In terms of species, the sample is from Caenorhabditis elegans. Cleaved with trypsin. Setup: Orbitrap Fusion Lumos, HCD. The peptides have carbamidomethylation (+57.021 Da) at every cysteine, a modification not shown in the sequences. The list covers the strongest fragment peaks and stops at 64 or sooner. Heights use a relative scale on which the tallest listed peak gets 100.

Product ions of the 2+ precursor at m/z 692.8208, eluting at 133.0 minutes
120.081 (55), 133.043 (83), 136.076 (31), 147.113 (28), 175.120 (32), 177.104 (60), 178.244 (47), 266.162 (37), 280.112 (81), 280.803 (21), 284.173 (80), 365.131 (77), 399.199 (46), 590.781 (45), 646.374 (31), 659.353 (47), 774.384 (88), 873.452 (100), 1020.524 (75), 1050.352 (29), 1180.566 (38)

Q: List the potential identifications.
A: GFCFVDFIDHK
Estimated probability: 99%

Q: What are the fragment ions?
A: 147.113: y1 | 284.173: y2 | 399.199: y3 | 659.353: y5 | 774.384: y6 | 873.452: y7 | 1020.524: y8 | 1180.566: y9 | 590.781: y9(2+) | 365.131: b3 | 266.162: y2-H2O | 177.104: a2 | 120.081: immonium F | 133.043: immonium C(cam)

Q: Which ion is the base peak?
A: m/z 873.452, ion y7, the last 7 residues (VDFIDHK), charge 1+.